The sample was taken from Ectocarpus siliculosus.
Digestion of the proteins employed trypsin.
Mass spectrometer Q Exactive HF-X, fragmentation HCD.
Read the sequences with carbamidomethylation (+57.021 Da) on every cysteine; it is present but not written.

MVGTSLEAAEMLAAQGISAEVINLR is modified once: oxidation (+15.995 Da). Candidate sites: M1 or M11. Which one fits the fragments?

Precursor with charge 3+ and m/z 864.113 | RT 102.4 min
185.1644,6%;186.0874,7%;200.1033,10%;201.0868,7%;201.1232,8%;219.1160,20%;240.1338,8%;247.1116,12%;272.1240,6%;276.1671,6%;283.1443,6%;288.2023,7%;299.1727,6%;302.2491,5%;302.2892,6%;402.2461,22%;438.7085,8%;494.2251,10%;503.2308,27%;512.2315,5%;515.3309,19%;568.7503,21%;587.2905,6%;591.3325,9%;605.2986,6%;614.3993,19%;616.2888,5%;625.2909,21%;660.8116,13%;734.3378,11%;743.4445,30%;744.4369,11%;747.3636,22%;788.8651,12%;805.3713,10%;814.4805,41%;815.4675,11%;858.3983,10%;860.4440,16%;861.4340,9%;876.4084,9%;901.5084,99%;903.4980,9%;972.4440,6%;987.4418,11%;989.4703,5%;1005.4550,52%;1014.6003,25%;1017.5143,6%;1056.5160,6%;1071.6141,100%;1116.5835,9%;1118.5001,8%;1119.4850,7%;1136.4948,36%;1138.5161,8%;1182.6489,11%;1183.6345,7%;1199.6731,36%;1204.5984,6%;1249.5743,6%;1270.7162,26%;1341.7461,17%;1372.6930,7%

The modification is on M1: M[+15.9949]VGTSLEAAEMLAAQGISAEVINLR. A fit to b2 at 247.1116, b7 at 734.3378 and b10 at 1005.4550 is obtained with M1 and not with M11.

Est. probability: 0.99
Peak identities: 186.0874 (QG internal); 200.1033 (AQ internal); 201.0868 (EA internal); 201.1232 (SL internal); 219.1160 (a2); 240.1338 (b3-CH4SO); 247.1116 (b2); 272.1240 (EAA internal); 288.2023 (y2); 299.1727 (QGI internal); 402.2461 (y3); 515.3309 (y4); 587.2905 (b6-H2O); 591.3325 (y11-H2O²⁺); 605.2986 (b6); 614.3993 (y5); 734.3378 (b7); 743.4445 (y6); 805.3713 (b8); 814.4805 (y7); 858.3983 (b9-H2O); 876.4084 (b9); 901.5084 (y8); 987.4418 (b10-H2O); 1005.4550 (b10); 1014.6003 (y9); 1071.6141 (y10); 1118.5001 (b11-H2O); 1136.4948 (b11); 1182.6489 (y11-NH3); 1199.6731 (y11); 1249.5743 (b12); 1270.7162 (y12); 1341.7461 (y13)